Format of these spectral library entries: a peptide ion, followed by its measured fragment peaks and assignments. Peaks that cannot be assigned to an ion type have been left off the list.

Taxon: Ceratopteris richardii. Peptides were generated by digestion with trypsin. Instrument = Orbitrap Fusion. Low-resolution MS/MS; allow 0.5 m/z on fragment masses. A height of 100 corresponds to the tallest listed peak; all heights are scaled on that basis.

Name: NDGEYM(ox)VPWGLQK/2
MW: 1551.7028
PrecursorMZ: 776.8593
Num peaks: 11
631.30 19 y5
719.79 14 y12++
728.40 100 y6
729.34 48 y6 iso1
825.33 22 b7
827.36 30 y7
894.40 10 a8
1108.30 14 b9
1137.57 31 y9
1138.53 22 y9 iso1
1406.60 12 b12
How sure: 0.99

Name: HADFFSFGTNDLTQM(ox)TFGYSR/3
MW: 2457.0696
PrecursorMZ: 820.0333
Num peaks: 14
262.03 27 y2
425.08 25 y3
482.20 26 y4
629.28 34 y5
667.84 23 y11++ or b12-H2O++
676.90 19 b12++
791.78 52 b14++
877.51 32 y7 or y15++
906.47 63 b16-H2O++
1005.41 19 y8
1090.22 63 b19-H2O++
1098.98 100 b19++
1142.84 18 b20++
1239.47 18 b11
How sure: 0.99

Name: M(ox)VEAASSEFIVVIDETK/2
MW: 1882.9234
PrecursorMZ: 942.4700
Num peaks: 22
376.14 16 b3
492.28 30 y4
605.22 40 b6 or y5
704.45 85 y6
705.27 22 y6 iso1
803.50 58 y7
804.62 22 y7 iso1
821.40 16 b8
916.75 24 y8
1063.68 38 y9
1064.54 15 y9 iso1
1081.37 37 b10
1162.47 33 b11-H2O
1180.64 38 b11
1192.66 18 y10
1279.88 94 y11
1280.81 28 y11 iso1
1366.65 100 y12
1367.68 41 y12 iso1
1392.75 30 b13
1437.84 29 y13
1637.72 36 y15
How sure: 0.99

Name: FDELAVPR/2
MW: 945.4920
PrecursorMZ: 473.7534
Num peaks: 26
235.07 13 a2
263.08 31 b2
272.13 57 y2
342.78 5 y6++
371.20 59 y3
372.20 11 y3 iso1
392.03 20 b3
393.02 7 b3 iso1
442.22 100 y4
443.10 15 y4 iso1
464.50 37 parent-H2O++
487.15 5 b4-H2O
505.16 54 b4
506.14 13 b4 iso1
555.33 38 y5
556.27 9 y5 iso1
558.31 6 b5-H2O
576.26 44 b5
577.24 8 b5 iso1
657.31 6 b6-H2O
675.33 39 b6
676.34 16 b6 iso1
684.35 41 y6
685.38 20 y6 iso1
799.33 10 y7
800.36 6 y7 iso1
How sure: 0.99

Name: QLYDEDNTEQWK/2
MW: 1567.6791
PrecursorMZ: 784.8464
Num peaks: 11
333.11 17 y2
443.12 11 y3-H2O
632.28 9 b5-NH3
691.26 10 y5
775.68 100 parent-H2O++
805.32 10 y6
920.34 18 y7
979.43 8 b8
1049.42 16 y8
1050.61 10 y8 iso1
1108.25 10 b9
How sure: 0.99

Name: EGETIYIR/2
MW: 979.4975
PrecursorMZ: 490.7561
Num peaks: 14
175.07 8 y1
288.14 13 y2 or a3
399.00 23 b4-H2O
400.10 5 b4-H2O iso1
451.08 89 y3
452.15 24 y3 iso1
481.73 100 parent-H2O++
512.06 32 b5-H2O
512.91 6 b5-H2O iso1
530.10 5 b5
564.22 12 y4
788.29 18 b7-H2O
789.23 6 b7-H2O iso1
833.29 5 y7-H2O
How sure: 0.99